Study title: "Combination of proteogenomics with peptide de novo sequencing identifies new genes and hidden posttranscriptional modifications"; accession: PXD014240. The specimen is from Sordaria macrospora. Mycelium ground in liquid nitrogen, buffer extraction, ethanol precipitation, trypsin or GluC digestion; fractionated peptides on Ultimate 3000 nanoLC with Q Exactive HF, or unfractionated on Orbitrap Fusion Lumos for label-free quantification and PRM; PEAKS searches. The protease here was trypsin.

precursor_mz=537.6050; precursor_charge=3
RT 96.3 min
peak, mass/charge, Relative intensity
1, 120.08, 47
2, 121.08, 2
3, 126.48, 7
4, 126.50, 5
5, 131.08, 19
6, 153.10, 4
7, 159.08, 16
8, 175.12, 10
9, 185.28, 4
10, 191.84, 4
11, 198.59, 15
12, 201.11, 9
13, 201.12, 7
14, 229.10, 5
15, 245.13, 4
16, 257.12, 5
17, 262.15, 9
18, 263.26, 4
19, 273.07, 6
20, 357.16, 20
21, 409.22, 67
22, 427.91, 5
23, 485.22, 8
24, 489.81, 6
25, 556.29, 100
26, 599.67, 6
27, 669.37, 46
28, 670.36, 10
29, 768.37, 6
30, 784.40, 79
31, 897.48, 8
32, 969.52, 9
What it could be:
- GTPMQQALDLFFSR (99%)
Elemental formula: C72H111N19O21S; Mass error: +0.6 ppm; Intensity explained: 80%; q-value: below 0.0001; Protein: Nicotinamide-nucleotide adenylyltransferase (SMACR_08788, A0A8S8ZFN5); Protein positions: 282-295; Observed mass: 1609.793 Da
Fragment ions: 120.08 [immonium F], 131.08 [a2], 159.08 [b2], 175.12 [y1], 245.13 [y2-NH3], 257.12 [internal QQ], 262.15 [y2], 357.16 [internal PMQ], 409.22 [y3], 485.22 [internal PMQQ], 556.29 [y4], 669.37 [y5], 784.40 [y6], 897.48 [y7]